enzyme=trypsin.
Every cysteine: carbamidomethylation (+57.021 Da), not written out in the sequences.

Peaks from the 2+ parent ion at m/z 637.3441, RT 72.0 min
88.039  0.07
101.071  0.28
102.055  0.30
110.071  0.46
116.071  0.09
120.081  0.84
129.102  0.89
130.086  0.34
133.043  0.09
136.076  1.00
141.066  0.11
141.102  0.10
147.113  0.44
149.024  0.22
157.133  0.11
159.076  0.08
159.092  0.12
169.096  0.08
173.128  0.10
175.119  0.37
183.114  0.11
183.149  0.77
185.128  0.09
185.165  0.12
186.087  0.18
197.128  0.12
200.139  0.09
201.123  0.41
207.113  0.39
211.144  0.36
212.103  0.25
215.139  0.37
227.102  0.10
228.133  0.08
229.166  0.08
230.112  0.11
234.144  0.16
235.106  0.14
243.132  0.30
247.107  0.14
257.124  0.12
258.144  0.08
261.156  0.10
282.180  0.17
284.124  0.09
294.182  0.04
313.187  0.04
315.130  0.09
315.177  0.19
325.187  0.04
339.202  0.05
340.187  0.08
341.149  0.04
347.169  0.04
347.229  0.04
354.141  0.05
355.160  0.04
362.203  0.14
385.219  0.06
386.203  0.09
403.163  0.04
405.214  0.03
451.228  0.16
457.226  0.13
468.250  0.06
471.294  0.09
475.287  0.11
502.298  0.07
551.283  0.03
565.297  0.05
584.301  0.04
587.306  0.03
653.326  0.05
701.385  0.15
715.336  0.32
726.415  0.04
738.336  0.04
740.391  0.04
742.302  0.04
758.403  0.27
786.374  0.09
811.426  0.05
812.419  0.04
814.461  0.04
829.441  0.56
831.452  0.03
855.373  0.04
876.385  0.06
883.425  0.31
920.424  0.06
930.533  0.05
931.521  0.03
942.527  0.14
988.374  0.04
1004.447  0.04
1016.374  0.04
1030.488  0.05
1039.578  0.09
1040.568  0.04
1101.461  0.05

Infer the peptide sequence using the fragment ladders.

Given a precursor m/z of 637.3441 and a charge of 2+, the neutral mass equals 1272.674 Da.

y-ion ladder, read starting at the C-terminus, from H2O plus a proton (19.018):
y1 147.113: +128.095 = K
y2 261.156: +114.043 = N
y3 362.203: +101.047 = T
y4 475.287: +113.084 = L/I
y6 701.385: +226.098 = a gap that may be E + P (this step gives no order)
y7 758.403: +57.018 = G
y8 829.441: +71.038 = A
y9 942.527: +113.086 = L/I
y10 1039.578: +97.051 = P
Between the last y ion and the whole peptide (MH+): 234.10 = a gap that may be A + Y, or F + S, or H + P (this step gives no order)

What the steps support is [234.10 Da]PLAG[226.098 Da]LTNK; they leave the rest open. Mass does not tell L from I, so L stands for either.

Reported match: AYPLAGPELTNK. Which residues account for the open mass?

The gap of 234.10 is AY, calculated 234.100.
The gap of 226.098 is PE, calculated 226.095.
Peptide mass: 1272.671 Da (calculated).

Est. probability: 99%
Peak identities:
147.113 → y(1)
261.156 → y(2)
362.203 → y(3)
475.287 → y(4)
701.385 → y(6)
758.403 → y(7)
829.441 → y(8)
942.527 → y(9)
1039.578 → y(10)
235.106 → b(2)
129.102 → y(1)-H2O
130.086 → y(1)-NH3
587.306 → y(5)-NH3
740.391 → y(7)-H2O
811.426 → y(8)-H2O
812.419 → y(8)-NH3
207.113 → a(2)
282.180 → PLA internal
284.124 → GPE internal
339.202 → PLAG internal
340.187 → PEL internal
355.160 → AGPE internal
565.297 → PLAGPE internal
102.055 → immonium E
136.076 → immonium Y